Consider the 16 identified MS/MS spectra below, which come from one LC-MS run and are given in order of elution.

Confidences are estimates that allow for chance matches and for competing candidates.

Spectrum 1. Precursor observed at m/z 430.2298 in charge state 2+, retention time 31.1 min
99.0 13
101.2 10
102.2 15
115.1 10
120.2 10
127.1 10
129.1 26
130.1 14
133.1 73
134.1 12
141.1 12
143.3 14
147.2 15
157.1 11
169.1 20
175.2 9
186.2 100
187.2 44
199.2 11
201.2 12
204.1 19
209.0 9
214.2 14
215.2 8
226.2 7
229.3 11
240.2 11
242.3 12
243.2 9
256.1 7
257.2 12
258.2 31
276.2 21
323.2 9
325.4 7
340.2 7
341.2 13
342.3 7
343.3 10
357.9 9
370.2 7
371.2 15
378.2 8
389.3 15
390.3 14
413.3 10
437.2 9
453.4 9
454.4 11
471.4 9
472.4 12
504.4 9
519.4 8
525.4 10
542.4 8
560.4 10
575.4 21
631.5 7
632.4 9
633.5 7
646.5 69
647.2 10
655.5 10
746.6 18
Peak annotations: 129.1 y(1)-H2O | 147.2 y(1) | 186.2 a(2) | 214.2 b(2) | 257.2 a(3) | 258.2 y(2)-H2O | 276.2 y(2) | 389.3 y(3) | 471.4 b(5) | 504.4 y(4) | 575.4 y(5) | 646.5 y(6)
Sequence: NVAADLEK
Certainty: 0.99
Theoretical neutral mass: 858.4447 Da; Bonds covered: 6 of 7; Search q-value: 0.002; Protein match: Enoyl-CoA hydratase/3,2-trans-enoyl-CoA isomerase/3-hydroxyacyl-CoA dehydrogenase (DR_1487, Q9RUA4); Position in protein: 672-679; Neutral mass: 858.445 Da

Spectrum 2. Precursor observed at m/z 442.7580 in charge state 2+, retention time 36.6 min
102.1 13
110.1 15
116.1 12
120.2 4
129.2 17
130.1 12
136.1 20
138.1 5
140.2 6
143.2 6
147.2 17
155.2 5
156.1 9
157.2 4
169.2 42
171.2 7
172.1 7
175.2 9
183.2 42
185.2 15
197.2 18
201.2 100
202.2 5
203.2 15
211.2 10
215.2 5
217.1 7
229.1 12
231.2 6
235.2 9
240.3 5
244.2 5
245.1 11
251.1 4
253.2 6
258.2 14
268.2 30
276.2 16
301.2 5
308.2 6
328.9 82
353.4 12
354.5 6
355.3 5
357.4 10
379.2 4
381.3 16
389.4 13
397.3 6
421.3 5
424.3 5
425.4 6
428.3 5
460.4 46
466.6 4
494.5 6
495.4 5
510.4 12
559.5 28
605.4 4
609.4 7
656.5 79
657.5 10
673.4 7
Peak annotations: 102.1 a(1) | 129.2 y(1)-H2O | 147.2 y(1) | 201.2 a(2) | 211.2 b(2)-H2O | 229.1 b(2) | 258.2 y(2)-H2O | 276.2 y(2) | 308.2 b(3)-H2O | 328.9 y(6)^2 | 389.4 y(3) | 397.3 a(4) | 425.4 b(4) | 460.4 y(4) | 559.5 y(5) | 609.4 b(6) | 656.5 y(6) | 657.5 y(6) M+1
Sequence: EVPVAIEK
Certainty: 0.99
Theoretical neutral mass: 883.5015 Da; Bonds covered: 6 of 7; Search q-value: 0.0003; Protein match: Small ribosomal subunit protein uS5 (rpsE, Q9RSL1); Position in protein: 61-68; Neutral mass: 883.501 Da

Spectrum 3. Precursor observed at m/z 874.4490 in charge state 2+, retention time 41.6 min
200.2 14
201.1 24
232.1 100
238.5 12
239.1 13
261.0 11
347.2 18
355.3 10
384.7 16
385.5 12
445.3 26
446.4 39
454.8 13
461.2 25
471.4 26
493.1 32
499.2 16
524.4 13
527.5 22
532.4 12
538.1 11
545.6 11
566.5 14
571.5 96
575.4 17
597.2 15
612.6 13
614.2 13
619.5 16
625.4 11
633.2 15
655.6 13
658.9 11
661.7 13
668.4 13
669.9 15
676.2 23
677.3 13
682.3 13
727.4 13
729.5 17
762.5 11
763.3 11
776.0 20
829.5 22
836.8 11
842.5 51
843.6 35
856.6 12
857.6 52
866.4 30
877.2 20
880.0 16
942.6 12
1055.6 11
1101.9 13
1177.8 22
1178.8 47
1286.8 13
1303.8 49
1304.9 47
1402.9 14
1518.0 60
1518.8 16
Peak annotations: 232.1 y(2) | 238.5 b(2)-H2O | 239.1 b(2)-NH3 | 355.3 b(3) | 445.3 y(4) | 571.5 b(5) | 729.5 y(7)-NH3 | 1101.9 b(11) | 1177.8 y(12) | 1286.8 b(13)-NH3 | 1303.8 b(13) | 1304.9 b(13) M+1 | 1402.9 b(14)
Sequence: RVVTDSGTSVVSDVNGR
Certainty: 0.90
Theoretical neutral mass: 1746.8860 Da; Bonds covered: 6 of 16; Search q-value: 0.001; Protein match: DNA-directed RNA polymerase subunit beta (rpoB, Q9RVV9); Position in protein: 616-632; Neutral mass: 1746.883 Da

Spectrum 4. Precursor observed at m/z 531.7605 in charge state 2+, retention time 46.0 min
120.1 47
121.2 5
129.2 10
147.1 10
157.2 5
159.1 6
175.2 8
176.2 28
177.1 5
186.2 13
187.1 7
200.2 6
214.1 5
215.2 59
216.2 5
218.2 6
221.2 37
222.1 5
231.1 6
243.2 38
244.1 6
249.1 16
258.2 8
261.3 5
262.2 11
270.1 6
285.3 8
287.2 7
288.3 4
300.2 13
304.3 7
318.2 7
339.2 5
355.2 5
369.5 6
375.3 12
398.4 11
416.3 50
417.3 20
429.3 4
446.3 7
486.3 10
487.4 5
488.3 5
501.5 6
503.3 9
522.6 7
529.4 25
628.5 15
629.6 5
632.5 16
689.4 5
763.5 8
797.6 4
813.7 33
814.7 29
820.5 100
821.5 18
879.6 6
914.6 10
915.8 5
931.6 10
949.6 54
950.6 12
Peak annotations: 129.2 y(1)-H2O | 147.1 y(1) | 215.2 a(2) | 243.2 b(2) | 262.2 y(2) | 300.2 b(3) | 375.3 y(3) | 486.3 y(4)-NH3 | 503.3 y(4) | 632.5 y(5) | 763.5 y(6) | 820.5 y(7) | 821.5 y(7) M+1 | 949.6 y(8) | 950.6 y(8) M+1
Sequence: IEGMEQLDK
Certainty: 0.99
Theoretical neutral mass: 1061.5063 Da; Bonds covered: 8 of 8; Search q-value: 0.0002; Protein match: UvrABC system protein A (uvrA, Q46577); Position in protein: 714-722; Neutral mass: 1061.506 Da

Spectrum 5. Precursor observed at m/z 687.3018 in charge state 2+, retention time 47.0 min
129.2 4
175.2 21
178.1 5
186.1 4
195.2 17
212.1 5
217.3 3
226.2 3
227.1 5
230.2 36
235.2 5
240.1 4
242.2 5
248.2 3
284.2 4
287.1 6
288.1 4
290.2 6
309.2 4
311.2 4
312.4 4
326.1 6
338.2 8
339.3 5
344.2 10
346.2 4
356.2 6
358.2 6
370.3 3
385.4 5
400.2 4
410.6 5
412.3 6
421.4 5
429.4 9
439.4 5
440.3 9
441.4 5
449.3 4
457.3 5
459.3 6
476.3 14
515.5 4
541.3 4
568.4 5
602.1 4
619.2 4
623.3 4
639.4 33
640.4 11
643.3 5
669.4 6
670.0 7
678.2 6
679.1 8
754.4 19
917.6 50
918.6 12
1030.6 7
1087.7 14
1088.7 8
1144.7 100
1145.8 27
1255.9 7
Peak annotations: 175.2 y(1) | 230.2 b(2) | 287.1 b(3) | 290.2 y(2) | 326.1 b(4)-H2O | 344.2 b(4) | 429.4 a(5) | 439.4 b(5)-H2O | 440.3 b(5)-NH3 | 457.3 b(5) | 476.3 y(4) | 639.4 y(5) | 640.4 y(5) M+1 | 754.4 y(6) | 917.6 y(7) | 918.6 y(7) M+1 | 1030.6 y(8) | 1087.7 y(9) | 1088.7 y(9) M+1 | 1144.7 y(10) | 1145.8 y(10) M+1
Sequence: TQGGIYDYGEDR
Certainty: 0.99
Theoretical neutral mass: 1372.5895 Da; Bonds covered: 9 of 11; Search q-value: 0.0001; Protein match: Enoyl-CoA hydratase/3,2-trans-enoyl-CoA isomerase/3-hydroxyacyl-CoA dehydrogenase (DR_1487, Q9RUA4); Position in protein: 575-586; Neutral mass: 1372.589 Da

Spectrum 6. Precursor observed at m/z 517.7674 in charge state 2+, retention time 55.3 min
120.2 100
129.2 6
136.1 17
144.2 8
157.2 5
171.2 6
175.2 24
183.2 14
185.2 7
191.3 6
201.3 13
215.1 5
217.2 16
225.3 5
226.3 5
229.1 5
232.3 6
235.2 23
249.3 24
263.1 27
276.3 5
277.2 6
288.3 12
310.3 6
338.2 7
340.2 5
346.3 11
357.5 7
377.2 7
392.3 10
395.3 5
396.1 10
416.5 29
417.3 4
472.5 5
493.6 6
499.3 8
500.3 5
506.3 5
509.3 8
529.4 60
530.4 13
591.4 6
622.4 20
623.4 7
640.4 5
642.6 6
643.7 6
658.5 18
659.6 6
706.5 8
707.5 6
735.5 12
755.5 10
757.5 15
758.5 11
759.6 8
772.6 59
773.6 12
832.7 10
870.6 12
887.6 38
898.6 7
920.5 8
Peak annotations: 157.2 y(1)-H2O | 175.2 y(1) | 235.2 a(2) | 263.1 b(2) | 288.3 y(2) | 377.2 b(3) | 416.5 y(3) | 506.3 b(4) | 529.4 y(4) | 530.4 y(4) M+1 | 591.4 a(5) | 640.4 y(5)-H2O | 658.5 y(5) | 659.6 y(5) M+1 | 755.5 y(6)-NH3 | 772.6 y(6) | 773.6 y(6) M+1 | 870.6 y(7)-NH3 | 887.6 y(7)
Sequence: FDNELQLR
Certainty: 0.99
Theoretical neutral mass: 1033.5193 Da; Bonds covered: 7 of 7; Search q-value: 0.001; Protein match: Endonuclease MutS2 (mutS2, Q9RSZ3); Position in protein: 686-693; Neutral mass: 1033.520 Da

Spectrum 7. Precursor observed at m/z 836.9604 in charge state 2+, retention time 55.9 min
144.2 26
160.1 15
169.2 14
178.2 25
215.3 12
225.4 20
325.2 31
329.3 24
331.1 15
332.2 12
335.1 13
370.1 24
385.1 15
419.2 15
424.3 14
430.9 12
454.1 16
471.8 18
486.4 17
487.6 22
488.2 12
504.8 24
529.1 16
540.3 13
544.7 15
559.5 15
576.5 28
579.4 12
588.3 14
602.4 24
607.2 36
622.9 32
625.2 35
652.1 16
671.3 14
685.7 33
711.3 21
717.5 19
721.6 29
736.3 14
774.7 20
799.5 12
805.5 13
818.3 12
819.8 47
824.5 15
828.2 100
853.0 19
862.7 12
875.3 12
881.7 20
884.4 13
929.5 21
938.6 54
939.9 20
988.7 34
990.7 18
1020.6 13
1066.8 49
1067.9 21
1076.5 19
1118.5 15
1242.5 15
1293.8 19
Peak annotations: 215.3 a(2) | 487.6 y(5) | 579.4 a(6) | 588.3 y(6) | 607.2 b(6) | 685.7 y(7) | 717.5 b(7)-H2O | 828.2 parent-H2O^2 | 881.7 y(9) | 938.6 y(10) | 988.7 b(10) | 1066.8 y(11) | 1067.9 y(11) M+1
Sequence: ELGLGHQGPVPTGGVVR
Certainty: 0.90
Theoretical neutral mass: 1671.9057 Da; Bonds covered: 6 of 16; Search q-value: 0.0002; Protein match: Ribosomal protein S2-related protein (DR_2241, Q9RS86); Position in protein: 85-101; Neutral mass: 1671.906 Da

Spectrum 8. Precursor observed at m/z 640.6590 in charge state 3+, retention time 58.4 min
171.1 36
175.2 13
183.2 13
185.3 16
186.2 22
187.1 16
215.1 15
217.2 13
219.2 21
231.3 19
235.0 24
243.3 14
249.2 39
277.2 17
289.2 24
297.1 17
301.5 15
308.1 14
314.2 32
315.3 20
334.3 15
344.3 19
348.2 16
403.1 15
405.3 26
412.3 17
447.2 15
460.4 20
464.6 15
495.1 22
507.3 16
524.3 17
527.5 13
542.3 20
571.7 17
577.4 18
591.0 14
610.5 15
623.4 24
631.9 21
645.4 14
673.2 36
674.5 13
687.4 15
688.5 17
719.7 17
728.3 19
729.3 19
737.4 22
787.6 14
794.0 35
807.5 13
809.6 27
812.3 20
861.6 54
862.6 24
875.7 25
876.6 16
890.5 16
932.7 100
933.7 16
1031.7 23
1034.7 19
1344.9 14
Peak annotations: 171.1 b(2) | 186.2 y(2)-H2O | 334.3 b(3) | 405.3 y(4) | 447.2 b(4) | 495.1 b(9)^2 | 524.3 y(5)-H2O | 542.3 y(5) | 623.4 y(6)-H2O | 673.2 y(13)^2 | 737.4 y(14)^2 | 794.0 y(15)^2 | 861.6 y(8) | 862.6 y(8) M+1 | 875.7 y(16)^2 | 932.7 y(9) | 933.7 y(9) M+1 | 1031.7 y(10) | 1344.9 y(13)
Sequence: VAYLEGQQVAGYVHSNGK
Certainty: 0.99
Theoretical neutral mass: 1918.9537 Da; Bonds covered: 9 of 17; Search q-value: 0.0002; Protein match: Elongation factor Ts (tsf, Q9RU80); Position in protein: 137-154; Neutral mass: 1918.955 Da

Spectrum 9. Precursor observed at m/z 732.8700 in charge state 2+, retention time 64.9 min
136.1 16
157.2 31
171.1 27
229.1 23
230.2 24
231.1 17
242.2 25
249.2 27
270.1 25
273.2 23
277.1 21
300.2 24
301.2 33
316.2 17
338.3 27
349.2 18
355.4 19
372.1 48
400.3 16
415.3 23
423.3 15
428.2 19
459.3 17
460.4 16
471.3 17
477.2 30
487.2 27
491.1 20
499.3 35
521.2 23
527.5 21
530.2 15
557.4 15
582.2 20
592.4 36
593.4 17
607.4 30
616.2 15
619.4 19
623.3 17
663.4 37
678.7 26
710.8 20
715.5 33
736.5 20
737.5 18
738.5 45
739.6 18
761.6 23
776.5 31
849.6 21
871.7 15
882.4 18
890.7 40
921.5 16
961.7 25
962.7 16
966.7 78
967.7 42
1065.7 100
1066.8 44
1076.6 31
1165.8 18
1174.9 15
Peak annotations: 136.1 Y immonium | 157.2 y(1)-H2O | 230.2 b(3) | 273.2 a(4) | 301.2 b(4) | 338.3 y(2) | 400.3 b(5) | 471.3 a(6) | 499.3 b(6) | 738.5 y(6) | 739.6 y(6) M+1 | 966.7 y(8) | 967.7 y(8) M+1 | 1065.7 y(9) | 1066.8 y(9) M+1
Sequence: GGDAVVVEGTLEYR
Certainty: 0.90
Theoretical neutral mass: 1463.7256 Da; Bonds covered: 6 of 13; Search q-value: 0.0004; Protein match: Single-stranded DNA-binding protein (ssb, Q9RY51); Position in protein: 73-86; Neutral mass: 1463.725 Da

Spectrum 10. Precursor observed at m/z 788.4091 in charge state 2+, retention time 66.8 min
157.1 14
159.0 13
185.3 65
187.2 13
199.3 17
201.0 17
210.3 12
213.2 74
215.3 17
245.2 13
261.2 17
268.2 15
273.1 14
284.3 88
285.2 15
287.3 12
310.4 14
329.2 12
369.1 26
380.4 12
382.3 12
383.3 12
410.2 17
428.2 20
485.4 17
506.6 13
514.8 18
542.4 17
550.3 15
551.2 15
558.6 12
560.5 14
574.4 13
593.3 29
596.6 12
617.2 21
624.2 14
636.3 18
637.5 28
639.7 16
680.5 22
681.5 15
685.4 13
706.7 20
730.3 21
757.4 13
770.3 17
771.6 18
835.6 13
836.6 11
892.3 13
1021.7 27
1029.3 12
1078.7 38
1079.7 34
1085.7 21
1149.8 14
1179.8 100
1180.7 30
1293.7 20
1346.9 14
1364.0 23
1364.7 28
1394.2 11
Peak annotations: 185.3 a(2) | 213.2 b(2) | 284.3 b(3) | 593.3 y(5) | 706.7 y(6) | 1021.7 y(9) | 1078.7 y(10) | 1179.8 y(11) | 1180.7 y(11) M+1 | 1364.0 y(13)
Sequence: LVAITGEDALTETDK
Certainty: 0.99
Theoretical neutral mass: 1574.8039 Da; Bonds covered: 7 of 14; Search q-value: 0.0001; Protein match: V-type ATP synthase beta chain (atpB, Q9RWG7); Position in protein: 388-402; Neutral mass: 1574.804 Da

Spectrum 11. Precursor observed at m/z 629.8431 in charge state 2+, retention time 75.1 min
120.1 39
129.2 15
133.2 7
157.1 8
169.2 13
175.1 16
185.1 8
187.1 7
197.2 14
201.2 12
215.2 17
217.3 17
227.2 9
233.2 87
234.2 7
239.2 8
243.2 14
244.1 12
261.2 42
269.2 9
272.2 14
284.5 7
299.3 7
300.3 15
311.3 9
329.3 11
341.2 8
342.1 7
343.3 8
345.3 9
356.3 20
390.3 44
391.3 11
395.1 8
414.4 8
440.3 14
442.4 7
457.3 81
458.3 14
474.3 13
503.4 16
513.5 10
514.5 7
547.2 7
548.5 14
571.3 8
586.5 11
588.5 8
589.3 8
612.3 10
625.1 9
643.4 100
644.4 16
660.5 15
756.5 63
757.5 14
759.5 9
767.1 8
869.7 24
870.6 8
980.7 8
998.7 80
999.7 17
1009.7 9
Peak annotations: 157.1 y(1)-H2O | 175.1 y(1) | 233.2 a(2) | 243.2 b(2)-H2O | 261.2 b(2) | 343.3 y(3)-NH3 | 390.3 b(3) | 391.3 b(3) M+1 | 457.3 y(4) | 458.3 y(4) M+1 | 503.4 b(4) | 586.5 y(5) | 588.5 a(5) | 643.4 y(6) | 644.4 y(6) M+1 | 756.5 y(7) | 757.5 y(7) M+1 | 869.7 y(8) | 870.6 y(8) M+1 | 998.7 y(9) | 999.7 y(9) M+1
Sequence: FIELLGEPGQR
Certainty: 0.99
Theoretical neutral mass: 1257.6717 Da; Bonds covered: 7 of 10; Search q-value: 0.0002; Protein match: 6-phosphogluconate dehydrogenase (DR_1595, Q9RU02); Position in protein: 58-68; Neutral mass: 1257.672 Da

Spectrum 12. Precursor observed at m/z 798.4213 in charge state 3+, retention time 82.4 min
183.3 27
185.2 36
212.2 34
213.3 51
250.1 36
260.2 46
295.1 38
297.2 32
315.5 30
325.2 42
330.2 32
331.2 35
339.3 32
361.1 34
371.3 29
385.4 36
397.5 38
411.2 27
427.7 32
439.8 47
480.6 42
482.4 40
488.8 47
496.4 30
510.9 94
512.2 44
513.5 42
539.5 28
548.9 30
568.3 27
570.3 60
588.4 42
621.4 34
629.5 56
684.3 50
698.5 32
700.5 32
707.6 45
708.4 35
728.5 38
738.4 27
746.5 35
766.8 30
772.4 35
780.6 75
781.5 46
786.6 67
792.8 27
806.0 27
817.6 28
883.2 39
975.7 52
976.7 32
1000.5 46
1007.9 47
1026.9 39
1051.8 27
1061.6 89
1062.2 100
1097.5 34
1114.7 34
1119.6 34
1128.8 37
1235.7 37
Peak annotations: 260.2 y(2) | 315.5 y(6)^2 | 331.2 y(3) | 539.5 b(6) | 629.5 y(6) | 746.5 y(14)^2 | 792.8 parent-H2O^3 | 883.2 b(17)^2 | 1061.6 y(20)^2
Sequence: ATVPVALHLDHGSSYESALNAIK
Certainty: 0.90
Theoretical neutral mass: 2392.2387 Da; Bonds covered: 6 of 22; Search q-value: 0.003; Protein match: Fructose-bisphosphate aldolase (DR_1589, Q9RU07); Position in protein: 71-93; Neutral mass: 2392.242 Da

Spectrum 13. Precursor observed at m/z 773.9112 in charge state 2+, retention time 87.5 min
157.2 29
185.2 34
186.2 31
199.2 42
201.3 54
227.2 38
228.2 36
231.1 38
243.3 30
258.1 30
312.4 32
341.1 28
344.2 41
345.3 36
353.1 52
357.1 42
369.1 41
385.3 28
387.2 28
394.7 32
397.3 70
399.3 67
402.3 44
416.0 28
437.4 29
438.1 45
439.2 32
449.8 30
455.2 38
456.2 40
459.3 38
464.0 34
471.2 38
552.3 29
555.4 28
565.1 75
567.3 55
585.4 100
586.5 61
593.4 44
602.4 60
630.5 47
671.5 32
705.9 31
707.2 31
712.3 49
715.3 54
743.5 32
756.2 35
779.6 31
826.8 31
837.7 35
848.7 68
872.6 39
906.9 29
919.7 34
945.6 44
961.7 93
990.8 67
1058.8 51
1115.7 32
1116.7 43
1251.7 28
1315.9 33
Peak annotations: 157.2 a(2) | 185.2 b(2) | 387.2 y(3)-H2O | 416.0 y(8)-H2O^2 | 593.4 y(5) | 848.7 y(8) | 961.7 y(9)
Sequence: ALGMNVIALASTEEK
Certainty: 0.90
Theoretical neutral mass: 1545.8072 Da; Bonds covered: 4 of 14; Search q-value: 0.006; Protein match: NADPH quinone oxidoreductase, putative (DR_1061, Q9RVG8); Position in protein: 225-239; Neutral mass: 1545.808 Da

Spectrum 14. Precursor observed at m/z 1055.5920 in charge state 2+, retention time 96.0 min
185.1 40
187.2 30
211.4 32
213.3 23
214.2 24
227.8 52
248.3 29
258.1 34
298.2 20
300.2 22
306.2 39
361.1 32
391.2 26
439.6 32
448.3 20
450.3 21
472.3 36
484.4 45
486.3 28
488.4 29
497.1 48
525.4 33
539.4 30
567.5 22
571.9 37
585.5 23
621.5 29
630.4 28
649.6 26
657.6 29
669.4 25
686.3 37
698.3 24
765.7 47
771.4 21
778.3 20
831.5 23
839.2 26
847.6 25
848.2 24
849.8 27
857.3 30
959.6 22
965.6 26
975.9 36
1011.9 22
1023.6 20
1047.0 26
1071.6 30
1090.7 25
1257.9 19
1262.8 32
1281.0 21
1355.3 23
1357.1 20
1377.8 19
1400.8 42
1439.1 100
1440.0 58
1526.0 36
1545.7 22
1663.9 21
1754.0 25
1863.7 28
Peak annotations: 248.3 y(2) | 258.1 b(3) | 472.3 b(5) | 567.5 b(6)-H2O | 585.5 b(6) | 657.6 y(6) | 1047.0 parent-H2O^2 | 1439.1 y(14) | 1440.0 y(14) M+1 | 1526.0 y(15) | 1754.0 y(17)
Sequence: VASVDLSPLGTLAQTPALQTK
Certainty: 0.90
Theoretical neutral mass: 2109.1681 Da; Bonds covered: 7 of 20; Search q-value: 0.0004; Protein match: Outer membrane protein (DR_0379, Q9RXD5); Position in protein: 258-278; Neutral mass: 2109.169 Da

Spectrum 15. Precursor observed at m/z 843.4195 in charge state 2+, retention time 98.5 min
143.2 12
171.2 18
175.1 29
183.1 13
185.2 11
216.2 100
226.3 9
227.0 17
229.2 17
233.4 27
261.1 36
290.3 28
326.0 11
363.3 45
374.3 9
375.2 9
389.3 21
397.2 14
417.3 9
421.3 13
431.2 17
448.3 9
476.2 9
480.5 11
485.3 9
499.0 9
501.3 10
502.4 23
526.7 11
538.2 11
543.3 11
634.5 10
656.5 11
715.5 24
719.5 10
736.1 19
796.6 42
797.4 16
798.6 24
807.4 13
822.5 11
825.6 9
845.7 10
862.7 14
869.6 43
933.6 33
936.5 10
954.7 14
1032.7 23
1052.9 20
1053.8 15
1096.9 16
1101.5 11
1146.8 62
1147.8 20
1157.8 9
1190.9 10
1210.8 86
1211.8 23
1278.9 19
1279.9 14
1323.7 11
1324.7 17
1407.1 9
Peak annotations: 175.1 y(1) | 216.2 b(2) | 290.3 y(2) | 363.3 b(3) | 389.3 y(3) | 448.3 a(4) | 476.2 b(4) | 485.3 y(4)-NH3 | 502.4 y(4) | 715.5 y(6) | 736.1 y(12)^2 | 807.4 b(7)-NH3 | 933.6 y(8) | 1210.8 y(10) | 1211.8 y(10) M+1 | 1323.7 y(11)
Sequence: TNFINYAM[+15.9949]NVIVDR
Certainty: 0.99
Theoretical neutral mass: 1684.8243 Da; Bonds covered: 9 of 13; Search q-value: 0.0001; Protein match: DNA gyrase subunit A (gyrA, Q9RT53); Position in protein: 15-28; Neutral mass: 1684.824 Da

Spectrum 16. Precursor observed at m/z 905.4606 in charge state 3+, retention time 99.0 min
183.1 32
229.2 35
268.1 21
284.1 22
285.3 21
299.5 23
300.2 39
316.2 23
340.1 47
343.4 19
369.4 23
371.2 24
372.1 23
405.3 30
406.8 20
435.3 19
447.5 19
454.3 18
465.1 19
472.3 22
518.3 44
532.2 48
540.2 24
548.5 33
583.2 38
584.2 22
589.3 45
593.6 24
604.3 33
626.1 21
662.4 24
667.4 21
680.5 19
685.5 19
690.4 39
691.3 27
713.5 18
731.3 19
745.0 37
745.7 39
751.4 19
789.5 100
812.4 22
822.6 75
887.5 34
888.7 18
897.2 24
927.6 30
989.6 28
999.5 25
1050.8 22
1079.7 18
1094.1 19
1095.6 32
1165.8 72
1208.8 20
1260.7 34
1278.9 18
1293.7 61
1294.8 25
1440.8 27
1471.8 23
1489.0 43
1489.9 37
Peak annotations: 406.8 b(7)^2 | 435.3 y(5) | 532.2 y(6) | 589.3 y(7) | 690.4 y(8) | 713.5 b(6) | 745.0 y(16)^2 | 789.5 y(9) | 812.4 b(7) | 927.6 b(8) | 989.6 y(11) | 1095.6 b(10)-H2O | 1208.8 b(11)-H2O | 1293.7 y(26)^2 | 1471.8 y(16)-NH3 | 1489.0 y(16) | 1489.9 y(16) M+1
Sequence: QNNLQDVDVSIPLGTMTVVTGPSGSGK
Certainty: 0.99
Theoretical neutral mass: 2713.3593 Da; Bonds covered: 11 of 26; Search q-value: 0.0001; Protein match: UvrABC system protein A (uvrA, Q46577); Position in protein: 659-685; Neutral mass: 2713.360 Da

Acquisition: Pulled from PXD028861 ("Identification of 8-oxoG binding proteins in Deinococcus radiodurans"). Source species: Deinococcus radiodurans R1 = ATCC 13939 = DSM 20539. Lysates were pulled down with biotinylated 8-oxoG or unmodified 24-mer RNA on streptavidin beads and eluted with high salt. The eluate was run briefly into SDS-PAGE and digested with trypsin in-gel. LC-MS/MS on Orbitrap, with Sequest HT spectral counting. The sample: strain: R1 (ATCC 13939); material: whole-cell lysate; genotype: wild type; treatment: 8-oxoG-modified RNA bait; medium: TGY; time: harvested at OD600 0.8; extract: RNA affinity pull-down eluate. The protease here was trypsin. Fragmentation: HCD. Fragment m/z values are accurate only to about 0.5.